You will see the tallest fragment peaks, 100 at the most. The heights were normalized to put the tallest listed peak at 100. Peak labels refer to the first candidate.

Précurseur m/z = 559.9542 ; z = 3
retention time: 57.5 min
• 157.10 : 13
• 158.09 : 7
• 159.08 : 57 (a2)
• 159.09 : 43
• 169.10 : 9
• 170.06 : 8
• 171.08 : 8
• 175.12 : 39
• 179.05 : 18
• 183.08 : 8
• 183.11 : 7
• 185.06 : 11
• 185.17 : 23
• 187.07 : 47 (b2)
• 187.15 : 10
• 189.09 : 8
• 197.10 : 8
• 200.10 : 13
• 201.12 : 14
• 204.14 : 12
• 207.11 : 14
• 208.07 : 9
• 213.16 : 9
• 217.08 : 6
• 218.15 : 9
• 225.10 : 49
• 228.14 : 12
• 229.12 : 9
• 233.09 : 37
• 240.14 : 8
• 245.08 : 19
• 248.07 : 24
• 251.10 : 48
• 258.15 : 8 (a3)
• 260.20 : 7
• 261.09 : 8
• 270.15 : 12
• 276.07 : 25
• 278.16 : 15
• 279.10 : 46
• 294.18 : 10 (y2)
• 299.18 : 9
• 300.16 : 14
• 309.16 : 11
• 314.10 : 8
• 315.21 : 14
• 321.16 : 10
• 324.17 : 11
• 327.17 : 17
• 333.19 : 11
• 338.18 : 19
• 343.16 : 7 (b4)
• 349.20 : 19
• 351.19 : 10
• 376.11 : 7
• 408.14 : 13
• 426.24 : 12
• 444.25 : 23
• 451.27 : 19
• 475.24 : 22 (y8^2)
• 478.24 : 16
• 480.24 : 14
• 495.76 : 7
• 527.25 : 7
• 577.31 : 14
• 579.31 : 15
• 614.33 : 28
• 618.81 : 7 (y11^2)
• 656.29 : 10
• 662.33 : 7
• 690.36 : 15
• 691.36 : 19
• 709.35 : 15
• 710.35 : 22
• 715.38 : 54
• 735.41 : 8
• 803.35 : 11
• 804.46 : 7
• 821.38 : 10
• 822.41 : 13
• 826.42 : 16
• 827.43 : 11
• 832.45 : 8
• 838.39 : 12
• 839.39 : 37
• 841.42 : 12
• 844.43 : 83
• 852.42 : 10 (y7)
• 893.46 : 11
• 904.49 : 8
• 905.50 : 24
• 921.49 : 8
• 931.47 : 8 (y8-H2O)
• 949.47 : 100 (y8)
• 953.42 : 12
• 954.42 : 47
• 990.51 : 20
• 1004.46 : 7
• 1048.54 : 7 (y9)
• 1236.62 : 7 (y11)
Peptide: GEVGVTSVPGKEDEFK
Chance of being right: 90%
Alternative assignments: n/a
Elemental formula: C73H116N18O27
Precursor error: +9.0 ppm
Intensity explained: 17%
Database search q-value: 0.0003

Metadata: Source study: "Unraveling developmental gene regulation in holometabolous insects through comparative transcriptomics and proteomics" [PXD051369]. The specimen is from Bombyx mori. Sample details: material: whole animal; time: egg, freshly laid (white); stage: egg. Protein cleavage by trypsin. Acquisition details: instrument Orbitrap Exploris 480, fragmentation HCD.